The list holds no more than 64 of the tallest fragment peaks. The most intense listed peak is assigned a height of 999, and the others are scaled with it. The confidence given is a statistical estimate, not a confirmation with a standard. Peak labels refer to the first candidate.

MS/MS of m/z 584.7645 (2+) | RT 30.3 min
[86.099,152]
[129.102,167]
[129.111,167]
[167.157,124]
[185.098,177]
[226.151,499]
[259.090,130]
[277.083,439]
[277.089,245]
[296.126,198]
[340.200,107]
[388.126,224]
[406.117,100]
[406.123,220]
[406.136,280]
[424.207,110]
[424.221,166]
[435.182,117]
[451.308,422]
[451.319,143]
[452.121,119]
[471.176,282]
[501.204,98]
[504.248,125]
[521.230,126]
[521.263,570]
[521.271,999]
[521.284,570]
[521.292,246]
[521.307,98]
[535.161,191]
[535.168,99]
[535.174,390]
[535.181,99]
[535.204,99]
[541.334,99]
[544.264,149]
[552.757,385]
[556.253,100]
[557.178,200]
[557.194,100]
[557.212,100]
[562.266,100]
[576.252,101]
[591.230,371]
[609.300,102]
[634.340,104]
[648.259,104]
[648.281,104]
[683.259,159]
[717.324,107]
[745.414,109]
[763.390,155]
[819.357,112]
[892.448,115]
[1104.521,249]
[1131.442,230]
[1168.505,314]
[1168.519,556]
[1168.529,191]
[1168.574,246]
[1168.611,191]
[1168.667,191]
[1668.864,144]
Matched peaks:
296.13 y2 +NY
424.22 y3 +K
521.27 y4 +P
763.39 y6 +EI
892.45 y7 +E
277.08 b2 +M(ox)E
406.12 b3 +E
535.17 b4 +E
648.26 b5 +I
504.25 y4-NH3
576.25 precursor-NH3++
1168.52 precursor
340.20 internal PKN
86.10 Imm-L/I
Candidate sequences: {"M(ox)EEEIPKNY": "very high, 99%"}
PTMs: oxidation on M1 | Theoretical neutral mass: 1167.5118 Da | Mass error: +2.3 ppm | Matched intensity: 26% | Species: Homo sapiens

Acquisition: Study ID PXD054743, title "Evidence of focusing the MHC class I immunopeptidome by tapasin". This one is from Homo sapiens. Conditions of this sample: strain: LCL 721.220; material: B-lymphoblast cell line; genotype: HLA-B*44:02 with tapasin; extract: MHC class I immunoaffinity purified peptides, acid eluted; fraction: 1. The analysis was done without digesting the sample with a protease. Instrument for these spectra: TripleTOF 5600.